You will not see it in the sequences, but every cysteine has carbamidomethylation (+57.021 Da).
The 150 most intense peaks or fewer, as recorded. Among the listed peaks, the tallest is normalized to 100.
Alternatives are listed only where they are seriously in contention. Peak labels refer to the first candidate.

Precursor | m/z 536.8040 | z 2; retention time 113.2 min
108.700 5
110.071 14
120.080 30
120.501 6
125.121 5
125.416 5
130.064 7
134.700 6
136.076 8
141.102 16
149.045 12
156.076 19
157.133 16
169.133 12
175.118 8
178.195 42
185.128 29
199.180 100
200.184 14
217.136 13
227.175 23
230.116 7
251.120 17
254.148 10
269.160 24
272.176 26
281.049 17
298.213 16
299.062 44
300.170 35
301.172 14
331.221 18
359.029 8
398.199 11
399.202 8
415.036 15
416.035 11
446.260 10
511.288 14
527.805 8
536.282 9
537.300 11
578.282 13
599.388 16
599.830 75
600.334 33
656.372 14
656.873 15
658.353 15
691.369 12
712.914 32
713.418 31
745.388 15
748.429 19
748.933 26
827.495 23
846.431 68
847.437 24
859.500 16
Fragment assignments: 156.076: y1 +H | 269.160: y2 +L | 398.199: y3 +E | 511.288: y4 +L | 658.353: y5 +F | 745.388: y6 +S | 846.431: y7 +T | 227.175: b2 +LI | 199.180: a2 | 527.805: prec-H2O++ | 110.071: imm(H) | 120.080: imm(F) | 200.184: a2 isotope | 847.437: y7 isotope
Ranked matches:
1) LITSFLELH, 99%
Mods: none; Molecular formula: C51H81N11O14; Calculated monoisotopic mass: 1071.5964 Da; Error: -2.8 ppm; Share of listed intensity explained: 33%; Bonds covered: 7 of 8; Taxon: Homo sapiens; Order taken from the database: none

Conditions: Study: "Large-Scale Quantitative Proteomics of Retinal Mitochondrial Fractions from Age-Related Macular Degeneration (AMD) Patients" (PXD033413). The material is from Homo sapiens. Sample details: material: retinal pigment epithelium, organelle-enriched fraction; clinical group: no AMD (Minnesota Grading System stage 1). The digestion used trypsin. The mass spectrometer was Orbitrap Fusion Lumos.